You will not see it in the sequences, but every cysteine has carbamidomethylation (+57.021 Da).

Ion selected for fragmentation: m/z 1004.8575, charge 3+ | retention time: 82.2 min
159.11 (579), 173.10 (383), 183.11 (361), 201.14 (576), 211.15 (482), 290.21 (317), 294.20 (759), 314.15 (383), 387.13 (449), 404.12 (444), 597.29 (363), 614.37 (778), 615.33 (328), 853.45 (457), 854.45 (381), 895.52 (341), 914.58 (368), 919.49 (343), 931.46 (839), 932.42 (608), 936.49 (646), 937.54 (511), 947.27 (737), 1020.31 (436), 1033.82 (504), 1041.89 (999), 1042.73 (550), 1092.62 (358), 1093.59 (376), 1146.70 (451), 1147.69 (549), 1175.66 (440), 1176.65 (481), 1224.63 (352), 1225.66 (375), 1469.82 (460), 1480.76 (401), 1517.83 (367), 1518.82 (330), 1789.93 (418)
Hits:
1. SLLSSAENEPPVPLVSNWRPPQPINNR(+0.98) - 0.35
Neutral mass: 3011.551 Da
Ions assigned:
W immonium: 159.11
a2: 173.10
b2-18: 183.11
b2: 201.14
y2: 290.21
b3: 314.15
y3: 404.12
y15^3+ or y5-17: 597.29
y5: 614.37
y5 13C: 615.33
b9: 931.46
b9 13C: 932.42
y8: 936.49
y18^2+: 1041.89
y9: 1092.62
b12: 1224.63

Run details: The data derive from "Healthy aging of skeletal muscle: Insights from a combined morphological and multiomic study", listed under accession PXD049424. Organism of origin: Homo sapiens. Recorded for this sample: material: skeletal muscle biopsy; clinical group: healthy (no neuromuscular disorder); extract: whole tissue protein lysate, tryptic digest. The peptides result from digestion with trypsin. Measured on Orbitrap Fusion Lumos (HCD). MS2 resolution: low (0.5 m/z tolerance).